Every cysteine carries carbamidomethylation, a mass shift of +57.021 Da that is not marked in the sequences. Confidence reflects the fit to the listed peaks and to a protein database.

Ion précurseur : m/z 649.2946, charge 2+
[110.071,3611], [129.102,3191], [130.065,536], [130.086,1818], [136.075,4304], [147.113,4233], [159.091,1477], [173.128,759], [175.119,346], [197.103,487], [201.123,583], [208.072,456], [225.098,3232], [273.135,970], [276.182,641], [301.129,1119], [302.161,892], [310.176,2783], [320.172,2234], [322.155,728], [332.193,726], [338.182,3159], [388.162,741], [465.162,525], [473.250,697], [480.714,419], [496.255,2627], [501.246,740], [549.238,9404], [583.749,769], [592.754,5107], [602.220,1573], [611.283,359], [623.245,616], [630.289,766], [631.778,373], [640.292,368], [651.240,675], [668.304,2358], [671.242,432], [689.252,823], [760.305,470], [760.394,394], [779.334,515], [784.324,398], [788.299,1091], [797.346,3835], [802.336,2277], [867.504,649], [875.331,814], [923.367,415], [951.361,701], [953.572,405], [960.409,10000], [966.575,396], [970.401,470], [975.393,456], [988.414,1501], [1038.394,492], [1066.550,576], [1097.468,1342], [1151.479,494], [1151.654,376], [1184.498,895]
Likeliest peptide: ISHYEGDWYK
How sure: secure
Mods: none
Chemical formula: C61H80N14O18
Calculated monoisotopic mass: 1296.5775 Da
Precursor mass error: -2.2 ppm
Intensity explained: 83%
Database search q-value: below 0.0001
Measured neutral mass: 1296.575 Da
Assignments:
- H immonium, 110.071
- y1-H2O+, 129.102
- y1-NH3+, 130.086
- Y immonium, 136.075
- y1+, 147.113
- W immonium, 159.091
- a2+, 173.128
- internal SH-CO, 197.103
- b2+, 201.123
- internal SH, 225.098
- internal HY-CO, 273.135
- internal HY, 301.129
- y2+, 310.176
- b3-H2O+, 320.172
- b3+, 338.182
- internal SHY, 388.162
- internal YEGD, 465.162
- a4+, 473.250
- y3+, 496.255
- b4+, 501.246
- y8++, 549.238
- y9-H2O++, 583.749
- y9++, 592.754
- y4+, 611.283
- b5+, 630.289
- p-H2O++, 640.292
- y5+, 668.304
- y6-H2O+, 779.334
- b7-H2O+, 784.324
- y6+, 797.346
- b7+, 802.336
- y7+, 960.409
- b8-H2O+, 970.401
- b8+, 988.414
- y8+, 1097.468
- b9+, 1151.479
- y9+, 1184.498
Apparently also in the isolation window: TSRPAQLLVGGAK (2+), giving y4+ 332.193, b8+ 867.504, y10+ 953.572, b9+ 966.575, b12+ 1151.654

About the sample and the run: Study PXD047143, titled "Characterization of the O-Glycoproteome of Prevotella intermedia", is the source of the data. Organism: Prevotella intermedia ATCC 25611 = DSM 20706. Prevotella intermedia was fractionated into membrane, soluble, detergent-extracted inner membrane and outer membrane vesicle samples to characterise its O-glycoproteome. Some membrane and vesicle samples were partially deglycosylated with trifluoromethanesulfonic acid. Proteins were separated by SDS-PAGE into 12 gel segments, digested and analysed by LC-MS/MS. Sample conditions: strain: ATCC 25611. Digestion protease: trypsin. For these measurements the instrument was Orbitrap Fusion Lumos.